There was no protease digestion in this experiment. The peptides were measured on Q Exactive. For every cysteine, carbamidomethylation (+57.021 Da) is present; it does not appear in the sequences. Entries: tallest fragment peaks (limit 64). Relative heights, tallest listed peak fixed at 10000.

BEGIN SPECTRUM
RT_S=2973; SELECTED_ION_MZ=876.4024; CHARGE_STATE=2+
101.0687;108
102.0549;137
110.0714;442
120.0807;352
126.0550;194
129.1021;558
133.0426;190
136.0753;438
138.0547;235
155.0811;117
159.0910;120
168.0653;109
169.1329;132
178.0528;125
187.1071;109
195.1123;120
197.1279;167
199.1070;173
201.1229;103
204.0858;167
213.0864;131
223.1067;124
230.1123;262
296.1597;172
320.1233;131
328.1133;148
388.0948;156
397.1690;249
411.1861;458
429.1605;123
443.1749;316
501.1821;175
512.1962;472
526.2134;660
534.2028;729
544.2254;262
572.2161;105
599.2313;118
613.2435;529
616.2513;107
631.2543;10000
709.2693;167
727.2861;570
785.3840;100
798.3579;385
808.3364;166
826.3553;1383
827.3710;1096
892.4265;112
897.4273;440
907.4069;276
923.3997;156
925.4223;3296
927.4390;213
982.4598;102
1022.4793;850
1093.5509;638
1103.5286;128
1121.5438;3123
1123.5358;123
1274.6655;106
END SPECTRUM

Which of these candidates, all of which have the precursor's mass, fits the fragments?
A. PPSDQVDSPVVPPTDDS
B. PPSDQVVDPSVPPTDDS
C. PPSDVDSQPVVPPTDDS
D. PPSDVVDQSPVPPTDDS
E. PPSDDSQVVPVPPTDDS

E, sequence PPSDDSQVVPVPPTDDS. Matched b and y ions: 8 for A, 6 for B, 8 for C, 8 for D and 12 for E.

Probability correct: 99%
Marked peaks: y5 (534.2028), y6 (631.2543), y8 (827.3710), b2 (195.1123), b4 (397.1690), b5 (512.1962), b6 (599.2313), b7 (727.2861), b8 (826.3553), b9 (925.4223), b10 (1022.4793), b11 (1121.5438), y6-H2O (613.2435), b7-H2O (709.2693), b8-H2O (808.3364), b9-H2O (907.4069), b11-H2O (1103.5286), a8 (798.3579), a9 (897.4273), a11 (1093.5509), int(VP-CO) (169.1329), int(VP) (197.1279), int(PT) (199.1070), int(PPT) (296.1597), int(PPTD) (411.1861), int(PTDD) (429.1605), int(PPTDD) (526.2134)